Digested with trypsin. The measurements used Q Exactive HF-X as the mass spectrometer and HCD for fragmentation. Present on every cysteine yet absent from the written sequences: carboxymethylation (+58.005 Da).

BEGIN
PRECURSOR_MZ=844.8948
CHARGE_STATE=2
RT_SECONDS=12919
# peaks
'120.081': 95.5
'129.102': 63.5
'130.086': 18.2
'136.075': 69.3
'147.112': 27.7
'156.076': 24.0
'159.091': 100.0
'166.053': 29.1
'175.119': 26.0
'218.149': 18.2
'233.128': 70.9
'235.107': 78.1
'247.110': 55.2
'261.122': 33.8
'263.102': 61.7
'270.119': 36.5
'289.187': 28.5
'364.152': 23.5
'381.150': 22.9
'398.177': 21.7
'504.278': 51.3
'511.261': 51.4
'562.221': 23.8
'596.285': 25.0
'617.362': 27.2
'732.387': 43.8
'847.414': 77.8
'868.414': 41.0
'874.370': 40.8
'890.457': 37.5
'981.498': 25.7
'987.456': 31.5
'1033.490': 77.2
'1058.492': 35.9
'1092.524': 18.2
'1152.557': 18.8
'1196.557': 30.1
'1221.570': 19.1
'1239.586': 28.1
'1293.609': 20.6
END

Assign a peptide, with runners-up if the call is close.
DFTSEQIDEILQNH (confidence 99%)

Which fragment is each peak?
imm. F (120.081); y1 (156.076); a2 (235.107); b2 (263.102); y2 (270.119); b3 (364.152); y3-NH3 (381.150); y3 (398.177); y4 (511.261); y7 (868.414); y8 (981.498); y9-NH3 (1092.524); y10-NH3 (1221.570)

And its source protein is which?
Sodium/potassium-transporting ATPase subunit alpha-3 (Atp1a3, Q6PIC6, Mus musculus), residues 662 to 675; it is shared, with other genes numbering 1.

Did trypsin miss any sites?
No missed cleavages.

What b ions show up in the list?
b2 and b3.